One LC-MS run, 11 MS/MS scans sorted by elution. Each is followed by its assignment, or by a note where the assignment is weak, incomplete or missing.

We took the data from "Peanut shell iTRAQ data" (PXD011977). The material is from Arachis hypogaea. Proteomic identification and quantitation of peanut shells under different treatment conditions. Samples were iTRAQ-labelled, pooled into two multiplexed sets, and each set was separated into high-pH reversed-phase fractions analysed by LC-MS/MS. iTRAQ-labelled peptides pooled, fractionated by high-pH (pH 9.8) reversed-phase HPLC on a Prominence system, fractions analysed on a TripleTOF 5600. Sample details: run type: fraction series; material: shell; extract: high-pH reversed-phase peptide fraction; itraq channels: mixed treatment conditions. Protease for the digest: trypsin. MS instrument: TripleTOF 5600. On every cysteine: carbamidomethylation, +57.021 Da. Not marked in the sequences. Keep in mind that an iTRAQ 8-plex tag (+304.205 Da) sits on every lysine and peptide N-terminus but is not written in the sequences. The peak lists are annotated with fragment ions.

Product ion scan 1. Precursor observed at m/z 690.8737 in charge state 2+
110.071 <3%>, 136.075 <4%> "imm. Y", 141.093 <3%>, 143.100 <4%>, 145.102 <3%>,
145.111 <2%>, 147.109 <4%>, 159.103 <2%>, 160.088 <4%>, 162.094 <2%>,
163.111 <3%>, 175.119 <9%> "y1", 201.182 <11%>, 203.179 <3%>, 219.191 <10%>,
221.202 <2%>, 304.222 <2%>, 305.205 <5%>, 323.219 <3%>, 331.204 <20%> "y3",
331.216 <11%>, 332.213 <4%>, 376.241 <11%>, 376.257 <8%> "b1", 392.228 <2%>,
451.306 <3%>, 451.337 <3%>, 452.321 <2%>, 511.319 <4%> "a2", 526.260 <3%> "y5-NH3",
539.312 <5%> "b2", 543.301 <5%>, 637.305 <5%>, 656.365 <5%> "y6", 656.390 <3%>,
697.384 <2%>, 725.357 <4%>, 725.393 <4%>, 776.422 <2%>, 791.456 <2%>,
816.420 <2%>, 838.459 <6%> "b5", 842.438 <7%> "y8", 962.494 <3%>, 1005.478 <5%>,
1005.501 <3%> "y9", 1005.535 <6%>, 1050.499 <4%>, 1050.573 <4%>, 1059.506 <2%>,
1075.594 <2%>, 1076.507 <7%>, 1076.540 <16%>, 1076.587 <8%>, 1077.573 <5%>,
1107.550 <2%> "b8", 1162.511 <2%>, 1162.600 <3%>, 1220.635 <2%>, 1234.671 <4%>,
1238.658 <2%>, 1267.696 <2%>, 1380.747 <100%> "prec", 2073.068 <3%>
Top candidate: AYGELPDGVR
Assignment confidence: confident
Also possible: none in contention
Chemical formula: C54[13C]7H97N16[15N]O19; Calculated mass: 1379.7352 Da; Precursor error: -1.7 ppm; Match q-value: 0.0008; Protein: Eukaryotic translation initiation factor 4C (Ahy_B02g057475, A0A445ABZ4)

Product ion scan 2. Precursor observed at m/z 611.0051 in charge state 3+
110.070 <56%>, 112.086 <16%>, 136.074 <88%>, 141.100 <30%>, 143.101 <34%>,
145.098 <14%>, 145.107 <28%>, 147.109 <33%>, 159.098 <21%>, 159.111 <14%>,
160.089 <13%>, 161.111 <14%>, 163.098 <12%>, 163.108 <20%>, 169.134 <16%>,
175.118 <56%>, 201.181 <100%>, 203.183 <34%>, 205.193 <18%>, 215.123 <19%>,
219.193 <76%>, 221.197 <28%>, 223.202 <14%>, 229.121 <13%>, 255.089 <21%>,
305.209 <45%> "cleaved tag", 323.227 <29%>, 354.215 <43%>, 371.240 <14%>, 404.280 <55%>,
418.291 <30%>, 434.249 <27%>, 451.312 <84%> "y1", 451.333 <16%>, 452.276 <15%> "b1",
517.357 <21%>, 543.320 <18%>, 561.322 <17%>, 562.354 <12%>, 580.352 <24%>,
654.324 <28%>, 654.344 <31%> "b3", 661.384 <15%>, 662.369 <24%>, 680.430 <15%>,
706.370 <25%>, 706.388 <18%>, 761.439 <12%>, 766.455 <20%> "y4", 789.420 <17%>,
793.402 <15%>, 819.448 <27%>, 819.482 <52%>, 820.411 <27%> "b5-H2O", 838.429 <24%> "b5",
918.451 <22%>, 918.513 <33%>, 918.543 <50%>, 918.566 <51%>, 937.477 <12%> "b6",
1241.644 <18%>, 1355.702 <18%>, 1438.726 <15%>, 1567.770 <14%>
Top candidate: FSDPSVQSDIK
Assignment confidence: fairly confident
Also possible: none in contention
Chemical formula: C67[13C]14H131N19[15N]2O26; Calculated mass: 1829.9985 Da; Precursor error: -2.7 ppm; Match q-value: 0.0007; Protein: Heat shock cognate 70 kDa protein (Ahy_B06g081994, A0A444YMG7)

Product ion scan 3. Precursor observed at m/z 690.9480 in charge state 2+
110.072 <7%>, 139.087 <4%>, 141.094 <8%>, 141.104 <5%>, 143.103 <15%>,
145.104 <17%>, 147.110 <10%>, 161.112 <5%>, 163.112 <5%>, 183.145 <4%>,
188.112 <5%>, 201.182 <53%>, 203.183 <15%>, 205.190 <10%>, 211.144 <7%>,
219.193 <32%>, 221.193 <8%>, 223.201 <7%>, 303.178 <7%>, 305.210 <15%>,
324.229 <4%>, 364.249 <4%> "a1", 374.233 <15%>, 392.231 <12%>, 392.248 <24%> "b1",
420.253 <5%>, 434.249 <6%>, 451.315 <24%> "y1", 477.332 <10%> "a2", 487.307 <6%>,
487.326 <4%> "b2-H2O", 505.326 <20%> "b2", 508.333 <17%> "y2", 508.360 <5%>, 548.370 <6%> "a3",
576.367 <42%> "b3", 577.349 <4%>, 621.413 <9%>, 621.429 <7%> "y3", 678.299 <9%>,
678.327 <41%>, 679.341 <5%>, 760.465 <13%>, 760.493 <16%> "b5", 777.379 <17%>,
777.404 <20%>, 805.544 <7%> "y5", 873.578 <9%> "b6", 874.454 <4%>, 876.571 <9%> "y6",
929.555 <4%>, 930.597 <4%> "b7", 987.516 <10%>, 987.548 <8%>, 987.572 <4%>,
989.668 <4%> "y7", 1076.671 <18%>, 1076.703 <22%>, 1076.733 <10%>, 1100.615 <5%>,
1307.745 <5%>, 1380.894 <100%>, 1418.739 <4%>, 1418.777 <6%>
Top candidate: SIALALGK
Assignment confidence: fairly confident
Also possible: none in contention
Chemical formula: C49[13C]14H113N15[15N]2O16; Calculated mass: 1379.8962 Da; Precursor error: -10.6 ppm; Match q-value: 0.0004

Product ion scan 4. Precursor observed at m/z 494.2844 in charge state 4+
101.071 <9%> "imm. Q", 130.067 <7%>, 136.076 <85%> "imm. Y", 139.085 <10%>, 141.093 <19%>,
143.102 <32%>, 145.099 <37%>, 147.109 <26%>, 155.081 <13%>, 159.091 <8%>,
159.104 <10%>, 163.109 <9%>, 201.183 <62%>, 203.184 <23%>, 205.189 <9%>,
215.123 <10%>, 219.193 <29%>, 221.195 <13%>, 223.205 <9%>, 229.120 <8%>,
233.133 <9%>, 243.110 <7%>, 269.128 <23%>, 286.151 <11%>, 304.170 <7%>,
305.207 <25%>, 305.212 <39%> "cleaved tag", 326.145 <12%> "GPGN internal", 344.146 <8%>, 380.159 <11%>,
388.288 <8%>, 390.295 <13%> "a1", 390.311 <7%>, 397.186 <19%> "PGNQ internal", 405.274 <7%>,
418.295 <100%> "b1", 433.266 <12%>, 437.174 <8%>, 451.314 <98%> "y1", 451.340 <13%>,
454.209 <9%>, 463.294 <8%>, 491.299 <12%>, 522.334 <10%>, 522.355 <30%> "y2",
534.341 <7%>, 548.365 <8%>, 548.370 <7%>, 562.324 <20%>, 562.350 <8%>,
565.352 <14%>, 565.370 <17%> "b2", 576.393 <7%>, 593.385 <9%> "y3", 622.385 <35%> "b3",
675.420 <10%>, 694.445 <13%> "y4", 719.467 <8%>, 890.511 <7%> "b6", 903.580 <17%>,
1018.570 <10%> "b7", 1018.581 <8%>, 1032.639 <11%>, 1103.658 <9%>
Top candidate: IFGPGNQYVTAAK
Assignment confidence: confident
Also possible: none in contention
Chemical formula: C77[13C]14H144N22[15N]2O24; Calculated mass: 1973.1196 Da; Precursor error: -5.6 ppm; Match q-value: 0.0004

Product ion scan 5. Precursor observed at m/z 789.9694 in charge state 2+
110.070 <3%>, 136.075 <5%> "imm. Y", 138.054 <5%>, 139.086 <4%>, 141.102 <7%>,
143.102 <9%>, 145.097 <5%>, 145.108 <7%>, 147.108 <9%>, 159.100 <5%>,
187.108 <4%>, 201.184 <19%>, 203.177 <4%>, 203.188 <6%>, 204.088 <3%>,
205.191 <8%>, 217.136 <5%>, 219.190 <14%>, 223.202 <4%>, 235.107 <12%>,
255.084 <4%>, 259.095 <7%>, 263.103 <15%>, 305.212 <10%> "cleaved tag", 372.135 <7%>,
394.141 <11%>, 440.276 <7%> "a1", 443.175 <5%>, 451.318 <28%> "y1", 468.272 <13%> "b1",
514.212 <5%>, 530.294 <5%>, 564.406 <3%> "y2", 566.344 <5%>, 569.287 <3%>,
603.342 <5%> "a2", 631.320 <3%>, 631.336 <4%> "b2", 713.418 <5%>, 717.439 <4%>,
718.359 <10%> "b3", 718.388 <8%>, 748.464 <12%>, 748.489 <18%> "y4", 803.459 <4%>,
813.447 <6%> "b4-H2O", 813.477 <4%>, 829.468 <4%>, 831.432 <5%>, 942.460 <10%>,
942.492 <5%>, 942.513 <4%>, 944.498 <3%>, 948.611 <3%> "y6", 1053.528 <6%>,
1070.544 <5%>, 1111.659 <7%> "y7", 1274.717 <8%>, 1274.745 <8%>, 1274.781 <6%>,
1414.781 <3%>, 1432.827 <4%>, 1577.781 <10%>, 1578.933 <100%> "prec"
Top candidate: YYSLPSLK
Assignment confidence: confident
Also possible: none in contention
Chemical formula: C61[13C]14H119N15[15N]2O19; Calculated mass: 1577.9279 Da; Precursor error: -2.3 ppm; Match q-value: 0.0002

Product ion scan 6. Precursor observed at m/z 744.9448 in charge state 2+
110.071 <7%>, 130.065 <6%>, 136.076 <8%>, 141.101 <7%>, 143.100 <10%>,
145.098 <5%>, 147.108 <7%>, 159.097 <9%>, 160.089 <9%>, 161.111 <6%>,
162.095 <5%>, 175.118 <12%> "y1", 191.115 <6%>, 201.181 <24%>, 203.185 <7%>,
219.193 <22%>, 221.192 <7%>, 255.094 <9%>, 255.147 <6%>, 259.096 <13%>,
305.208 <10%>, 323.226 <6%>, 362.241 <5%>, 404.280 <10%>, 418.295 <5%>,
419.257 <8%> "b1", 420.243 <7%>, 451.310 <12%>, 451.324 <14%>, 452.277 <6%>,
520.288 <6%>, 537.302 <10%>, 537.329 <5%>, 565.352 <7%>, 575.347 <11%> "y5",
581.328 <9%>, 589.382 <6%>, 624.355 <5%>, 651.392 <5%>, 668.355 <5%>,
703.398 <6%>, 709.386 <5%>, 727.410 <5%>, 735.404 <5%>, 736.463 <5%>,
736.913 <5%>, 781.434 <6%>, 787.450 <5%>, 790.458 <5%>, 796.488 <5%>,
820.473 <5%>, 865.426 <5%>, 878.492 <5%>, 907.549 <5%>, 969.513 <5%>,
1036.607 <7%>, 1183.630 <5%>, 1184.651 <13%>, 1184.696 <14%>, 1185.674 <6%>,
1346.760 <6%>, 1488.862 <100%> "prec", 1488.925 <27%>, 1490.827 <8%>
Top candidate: NIGLPDSLLSR
Assignment confidence: leaning
Also possible: none in contention

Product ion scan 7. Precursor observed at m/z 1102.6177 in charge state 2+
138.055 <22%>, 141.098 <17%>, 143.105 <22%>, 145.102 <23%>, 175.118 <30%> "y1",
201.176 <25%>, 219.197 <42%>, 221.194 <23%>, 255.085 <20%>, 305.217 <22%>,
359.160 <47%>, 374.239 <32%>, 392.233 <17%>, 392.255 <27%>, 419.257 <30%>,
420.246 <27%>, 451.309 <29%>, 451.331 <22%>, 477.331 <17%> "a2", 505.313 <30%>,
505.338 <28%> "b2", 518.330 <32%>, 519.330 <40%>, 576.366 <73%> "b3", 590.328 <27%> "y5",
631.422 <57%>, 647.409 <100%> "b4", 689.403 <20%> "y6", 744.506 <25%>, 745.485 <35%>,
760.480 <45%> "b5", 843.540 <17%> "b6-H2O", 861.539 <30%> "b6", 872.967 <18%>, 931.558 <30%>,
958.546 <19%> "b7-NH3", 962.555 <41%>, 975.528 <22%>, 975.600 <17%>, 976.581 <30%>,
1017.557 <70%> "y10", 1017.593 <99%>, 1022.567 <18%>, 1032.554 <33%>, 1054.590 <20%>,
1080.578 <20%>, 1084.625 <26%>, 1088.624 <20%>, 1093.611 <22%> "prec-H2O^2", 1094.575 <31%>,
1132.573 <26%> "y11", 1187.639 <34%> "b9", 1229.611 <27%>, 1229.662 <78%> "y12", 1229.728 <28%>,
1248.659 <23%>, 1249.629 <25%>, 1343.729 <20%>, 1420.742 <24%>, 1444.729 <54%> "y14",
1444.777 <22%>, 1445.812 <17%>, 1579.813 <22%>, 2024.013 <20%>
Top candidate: SLAALTNPDGATVVSTINR
Assignment confidence: confident
Also possible: none in contention
Chemical formula: C87[13C]7H162N27[15N]O32; Calculated mass: 2203.2115 Da; Precursor error: +4.2 ppm; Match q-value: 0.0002; Protein: Ubiquinone biosynthesis O-methyltransferase, mitochondrial (COQ3, A0A444YEY0)

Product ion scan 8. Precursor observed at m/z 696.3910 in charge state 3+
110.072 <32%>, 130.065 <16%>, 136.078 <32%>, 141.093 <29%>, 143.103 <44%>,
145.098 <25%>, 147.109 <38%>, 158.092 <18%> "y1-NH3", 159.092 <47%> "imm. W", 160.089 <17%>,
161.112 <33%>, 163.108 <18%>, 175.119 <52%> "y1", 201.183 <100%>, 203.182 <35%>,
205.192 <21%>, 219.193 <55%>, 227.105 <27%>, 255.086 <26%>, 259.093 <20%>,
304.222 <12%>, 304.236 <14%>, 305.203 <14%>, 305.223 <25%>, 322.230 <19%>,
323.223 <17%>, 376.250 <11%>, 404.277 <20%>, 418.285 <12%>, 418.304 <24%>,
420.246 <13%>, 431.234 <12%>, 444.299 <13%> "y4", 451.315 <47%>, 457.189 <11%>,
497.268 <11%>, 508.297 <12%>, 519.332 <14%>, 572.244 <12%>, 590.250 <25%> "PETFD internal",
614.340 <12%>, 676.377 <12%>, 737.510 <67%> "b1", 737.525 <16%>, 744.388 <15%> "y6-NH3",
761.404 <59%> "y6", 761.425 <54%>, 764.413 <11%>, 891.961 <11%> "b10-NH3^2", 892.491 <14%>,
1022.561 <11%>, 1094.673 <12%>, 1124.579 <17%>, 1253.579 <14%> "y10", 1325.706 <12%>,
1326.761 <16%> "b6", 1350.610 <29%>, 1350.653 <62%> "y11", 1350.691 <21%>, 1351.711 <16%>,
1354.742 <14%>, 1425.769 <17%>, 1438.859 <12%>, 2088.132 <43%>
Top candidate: KPETFDWMVGIR
Assignment confidence: fairly confident
Also possible: none in contention
Chemical formula: C82[13C]14H151N23[15N]2O24S; Calculated mass: 2086.1495 Da; Precursor error: +0.8 ppm; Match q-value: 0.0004; Protein: IAA-amino acid hydrolase ILR1-like (DS421_19g640710, A0A6B9V3R0)

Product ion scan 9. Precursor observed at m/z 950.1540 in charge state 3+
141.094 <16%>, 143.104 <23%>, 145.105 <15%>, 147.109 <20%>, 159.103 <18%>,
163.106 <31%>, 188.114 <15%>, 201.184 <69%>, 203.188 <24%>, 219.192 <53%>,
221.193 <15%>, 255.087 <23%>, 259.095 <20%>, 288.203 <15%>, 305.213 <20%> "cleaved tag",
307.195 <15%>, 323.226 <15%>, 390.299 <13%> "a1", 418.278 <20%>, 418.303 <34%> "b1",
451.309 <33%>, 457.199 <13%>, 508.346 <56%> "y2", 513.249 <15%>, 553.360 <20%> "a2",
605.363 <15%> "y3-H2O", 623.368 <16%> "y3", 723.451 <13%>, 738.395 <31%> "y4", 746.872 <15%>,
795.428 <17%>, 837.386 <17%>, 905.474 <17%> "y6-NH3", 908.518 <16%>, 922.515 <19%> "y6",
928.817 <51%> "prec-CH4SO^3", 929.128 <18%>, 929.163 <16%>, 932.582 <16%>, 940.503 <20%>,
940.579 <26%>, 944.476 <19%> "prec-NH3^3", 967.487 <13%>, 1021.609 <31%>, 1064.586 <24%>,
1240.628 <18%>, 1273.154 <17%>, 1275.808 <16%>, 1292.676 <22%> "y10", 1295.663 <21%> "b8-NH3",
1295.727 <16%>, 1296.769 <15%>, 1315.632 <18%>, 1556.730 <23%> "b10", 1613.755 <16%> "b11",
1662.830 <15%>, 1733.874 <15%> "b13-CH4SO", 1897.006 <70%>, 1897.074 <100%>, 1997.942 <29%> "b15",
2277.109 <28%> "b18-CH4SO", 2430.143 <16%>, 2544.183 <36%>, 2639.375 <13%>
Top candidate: LYM(ox)EARPMEDGLAEAIDDGK
Assignment confidence: tentative
Also possible: LYMEARPM(ox)EDGLAEAIDDGK (doubtful)

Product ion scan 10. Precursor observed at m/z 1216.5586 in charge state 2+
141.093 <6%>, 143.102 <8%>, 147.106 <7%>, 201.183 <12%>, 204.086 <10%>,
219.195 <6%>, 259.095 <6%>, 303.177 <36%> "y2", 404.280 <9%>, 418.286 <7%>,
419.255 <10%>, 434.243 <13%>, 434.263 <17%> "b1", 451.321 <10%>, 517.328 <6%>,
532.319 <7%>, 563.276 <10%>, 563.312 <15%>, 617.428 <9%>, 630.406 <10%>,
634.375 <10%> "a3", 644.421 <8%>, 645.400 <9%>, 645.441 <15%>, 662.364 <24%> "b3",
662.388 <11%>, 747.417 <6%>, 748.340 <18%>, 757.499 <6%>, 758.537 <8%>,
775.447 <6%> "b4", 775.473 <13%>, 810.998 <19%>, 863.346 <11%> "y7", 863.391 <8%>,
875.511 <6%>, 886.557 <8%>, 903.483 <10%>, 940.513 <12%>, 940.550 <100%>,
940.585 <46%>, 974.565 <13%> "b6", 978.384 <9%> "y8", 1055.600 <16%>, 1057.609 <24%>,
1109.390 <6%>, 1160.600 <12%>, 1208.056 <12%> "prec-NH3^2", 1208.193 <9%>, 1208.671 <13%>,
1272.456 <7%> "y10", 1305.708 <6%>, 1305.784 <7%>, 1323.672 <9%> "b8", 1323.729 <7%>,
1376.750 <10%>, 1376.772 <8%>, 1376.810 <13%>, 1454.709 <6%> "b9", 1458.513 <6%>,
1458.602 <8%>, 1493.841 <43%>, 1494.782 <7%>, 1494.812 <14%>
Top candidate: EEVIQAWYMDDSNEDQR
Assignment confidence: confident
Also possible: none in contention
Chemical formula: C96[13C]7H154N27[15N]O38S; Calculated mass: 2431.0905 Da; Precursor error: +5.0 ppm; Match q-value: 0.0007

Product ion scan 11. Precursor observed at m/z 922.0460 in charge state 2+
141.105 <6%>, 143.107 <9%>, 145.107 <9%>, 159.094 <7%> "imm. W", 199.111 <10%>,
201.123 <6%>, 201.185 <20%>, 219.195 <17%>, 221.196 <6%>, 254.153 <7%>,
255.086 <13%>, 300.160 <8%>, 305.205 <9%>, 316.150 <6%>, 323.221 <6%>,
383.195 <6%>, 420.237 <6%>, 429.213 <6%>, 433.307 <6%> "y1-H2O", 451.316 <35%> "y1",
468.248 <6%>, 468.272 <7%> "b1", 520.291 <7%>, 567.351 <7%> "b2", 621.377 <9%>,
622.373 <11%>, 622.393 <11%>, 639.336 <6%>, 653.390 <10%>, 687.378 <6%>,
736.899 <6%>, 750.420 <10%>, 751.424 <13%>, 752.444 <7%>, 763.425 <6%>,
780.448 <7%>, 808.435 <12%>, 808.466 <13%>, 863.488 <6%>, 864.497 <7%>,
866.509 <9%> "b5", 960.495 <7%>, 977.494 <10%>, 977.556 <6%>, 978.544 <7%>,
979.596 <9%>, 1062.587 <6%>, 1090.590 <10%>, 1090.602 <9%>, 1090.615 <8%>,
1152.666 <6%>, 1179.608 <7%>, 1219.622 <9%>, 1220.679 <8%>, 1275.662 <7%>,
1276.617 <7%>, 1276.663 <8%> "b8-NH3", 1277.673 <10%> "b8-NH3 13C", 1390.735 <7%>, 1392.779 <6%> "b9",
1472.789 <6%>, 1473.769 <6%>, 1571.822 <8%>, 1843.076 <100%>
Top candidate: YVGIELWQVK
Assignment confidence: tentative
Also possible: none in contention